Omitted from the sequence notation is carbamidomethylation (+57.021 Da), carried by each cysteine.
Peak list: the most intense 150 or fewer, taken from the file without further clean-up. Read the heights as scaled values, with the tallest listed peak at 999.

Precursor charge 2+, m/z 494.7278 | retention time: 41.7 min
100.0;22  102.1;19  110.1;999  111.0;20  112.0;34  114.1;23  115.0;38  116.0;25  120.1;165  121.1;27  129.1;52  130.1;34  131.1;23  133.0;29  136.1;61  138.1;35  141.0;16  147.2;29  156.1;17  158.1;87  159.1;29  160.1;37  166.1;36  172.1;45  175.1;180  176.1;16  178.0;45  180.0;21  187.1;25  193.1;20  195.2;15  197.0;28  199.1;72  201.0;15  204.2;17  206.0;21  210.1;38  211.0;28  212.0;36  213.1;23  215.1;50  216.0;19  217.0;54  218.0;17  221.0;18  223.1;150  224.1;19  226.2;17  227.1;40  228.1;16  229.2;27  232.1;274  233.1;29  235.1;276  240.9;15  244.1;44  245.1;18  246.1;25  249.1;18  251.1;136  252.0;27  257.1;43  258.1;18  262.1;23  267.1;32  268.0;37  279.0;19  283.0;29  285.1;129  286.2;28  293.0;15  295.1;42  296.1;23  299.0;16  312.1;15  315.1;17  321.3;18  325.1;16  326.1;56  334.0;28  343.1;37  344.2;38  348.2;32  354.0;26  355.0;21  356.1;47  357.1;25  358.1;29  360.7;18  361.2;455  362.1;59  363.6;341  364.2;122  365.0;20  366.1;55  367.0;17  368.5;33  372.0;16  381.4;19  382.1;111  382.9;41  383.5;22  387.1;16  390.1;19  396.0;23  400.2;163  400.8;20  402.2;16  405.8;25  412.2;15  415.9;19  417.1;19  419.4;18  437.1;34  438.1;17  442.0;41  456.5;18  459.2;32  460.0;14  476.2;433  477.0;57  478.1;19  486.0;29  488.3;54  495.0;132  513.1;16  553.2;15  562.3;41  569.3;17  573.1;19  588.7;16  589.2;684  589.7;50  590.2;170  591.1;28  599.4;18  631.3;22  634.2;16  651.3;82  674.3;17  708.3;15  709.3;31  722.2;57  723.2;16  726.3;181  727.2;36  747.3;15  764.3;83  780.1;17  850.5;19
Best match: DFHLDEGR - secure, 99%
Modified residues: none; Formula: C42H61N13O15; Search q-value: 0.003; Peptide ends: one end was not made by the enzyme
Annotated peaks:
immonium H: 110.1
immonium F: 120.1
y1-NH3: 158.1
y1: 175.1
y2-NH3: 215.1
y2: 232.1
a2: 235.1
y3-NH3: 344.2
y3: 361.2
y3 isotope: 362.1
y6++: 363.6
b3-H2O: 382.1
b3: 400.2
y4-NH3: 459.2
y4: 476.2
y4 isotope: 477.0
y5: 589.2
y6: 726.3
y6 isotope: 727.2

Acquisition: The peptides result from digestion with trypsin. Fragmentation method: HCD. The fragment scans are low resolution (about ±0.5 m/z).